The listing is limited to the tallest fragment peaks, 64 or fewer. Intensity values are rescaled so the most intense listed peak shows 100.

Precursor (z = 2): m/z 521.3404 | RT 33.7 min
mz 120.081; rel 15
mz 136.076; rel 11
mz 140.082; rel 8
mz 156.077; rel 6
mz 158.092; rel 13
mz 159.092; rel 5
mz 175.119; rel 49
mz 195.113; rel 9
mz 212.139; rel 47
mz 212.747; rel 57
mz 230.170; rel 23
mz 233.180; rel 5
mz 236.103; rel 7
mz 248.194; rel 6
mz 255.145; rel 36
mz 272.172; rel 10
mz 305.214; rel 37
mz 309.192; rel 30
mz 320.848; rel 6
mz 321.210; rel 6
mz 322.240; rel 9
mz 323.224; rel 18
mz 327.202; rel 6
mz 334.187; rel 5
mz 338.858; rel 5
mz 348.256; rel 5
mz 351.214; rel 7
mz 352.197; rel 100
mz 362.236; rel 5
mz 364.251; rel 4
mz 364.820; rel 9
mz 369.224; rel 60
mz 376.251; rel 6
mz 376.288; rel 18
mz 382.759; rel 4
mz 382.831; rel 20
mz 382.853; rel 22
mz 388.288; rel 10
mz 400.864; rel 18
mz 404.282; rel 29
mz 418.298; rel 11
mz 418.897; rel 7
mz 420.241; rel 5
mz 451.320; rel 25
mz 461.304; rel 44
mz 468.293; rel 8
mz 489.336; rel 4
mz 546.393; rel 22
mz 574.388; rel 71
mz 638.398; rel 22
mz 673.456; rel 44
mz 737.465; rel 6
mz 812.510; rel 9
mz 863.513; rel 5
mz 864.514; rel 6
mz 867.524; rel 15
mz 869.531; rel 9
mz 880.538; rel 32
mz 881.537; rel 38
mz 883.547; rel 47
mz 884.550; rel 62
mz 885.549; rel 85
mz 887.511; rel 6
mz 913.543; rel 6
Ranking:
* [TMTpro]-VGIVPPR	secure, 99%
Molecular formula: C42[13C]7H85N11[15N]2O11; Monoisotopic mass: 1040.6667 Da; Backbone bonds with an ion: 6 of 6; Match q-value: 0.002; Protein match: Pleckstrin homology domain containing A6 (Plekha6, A0A8I6AI30); Residues: 890-896; Order taken from the database: none
Fragment ions:
mz 120.081; rel 15; annotation ?
mz 136.076; rel 11; annotation ?
mz 140.082; rel 8; annotation ?
mz 156.077; rel 6; annotation ?
mz 158.092; rel 13; annotation y1-NH3
mz 159.092; rel 5; annotation ?
mz 175.119; rel 49; annotation y1
mz 195.113; rel 9; annotation ?
mz 212.139; rel 47; annotation ?
mz 212.747; rel 57; annotation ?
mz 230.170; rel 23; annotation ?
mz 233.180; rel 5; annotation ?
mz 236.103; rel 7; annotation ?
mz 248.194; rel 6; annotation ?
mz 255.145; rel 36; annotation y2-NH3
mz 272.172; rel 10; annotation y2
mz 305.214; rel 37; annotation tag ion
mz 309.192; rel 30; annotation ?
mz 320.848; rel 6; annotation ?
mz 321.210; rel 6; annotation ?
mz 322.240; rel 9; annotation ?
mz 323.224; rel 18; annotation ?
mz 327.202; rel 6; annotation ?
mz 334.187; rel 5; annotation ?
mz 338.858; rel 5; annotation ?
mz 348.256; rel 5; annotation ?
mz 351.214; rel 7; annotation y3-H2O
mz 352.197; rel 100; annotation y3-NH3
mz 362.236; rel 5; annotation ?
mz 364.251; rel 4; annotation ?
mz 364.820; rel 9; annotation ?
mz 369.224; rel 60; annotation y3
mz 376.251; rel 6; annotation ?
mz 376.288; rel 18; annotation a1
mz 382.759; rel 4; annotation ?
mz 382.831; rel 20; annotation ?
mz 382.853; rel 22; annotation ?
mz 388.288; rel 10; annotation ?
mz 400.864; rel 18; annotation ?
mz 404.282; rel 29; annotation b1
mz 418.298; rel 11; annotation ?
mz 418.897; rel 7; annotation ?
mz 420.241; rel 5; annotation ?
mz 451.320; rel 25; annotation ?
mz 461.304; rel 44; annotation b2
mz 468.293; rel 8; annotation y4
mz 489.336; rel 4; annotation ?
mz 546.393; rel 22; annotation a3
mz 574.388; rel 71; annotation b3
mz 638.398; rel 22; annotation y6
mz 673.456; rel 44; annotation b4
mz 737.465; rel 6; annotation ?
mz 812.510; rel 9; annotation ?
mz 863.513; rel 5; annotation ?
mz 864.514; rel 6; annotation ?
mz 867.524; rel 15; annotation ?
mz 869.531; rel 9; annotation ?
mz 880.538; rel 32; annotation ?
mz 881.537; rel 38; annotation ?
mz 883.547; rel 47; annotation ?
mz 884.550; rel 62; annotation ?
mz 885.549; rel 85; annotation ?
mz 887.511; rel 6; annotation ?
mz 913.543; rel 6; annotation ?

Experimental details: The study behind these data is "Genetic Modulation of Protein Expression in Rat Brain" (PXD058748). Sample organism: Rattus norvegicus. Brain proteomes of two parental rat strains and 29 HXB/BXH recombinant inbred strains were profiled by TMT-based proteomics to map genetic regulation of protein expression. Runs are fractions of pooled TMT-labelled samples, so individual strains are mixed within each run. Recorded for this sample: material: whole brain. The digesting enzyme was trypsin. Spectra were recorded on Orbitrap Fusion using HCD fragmentation.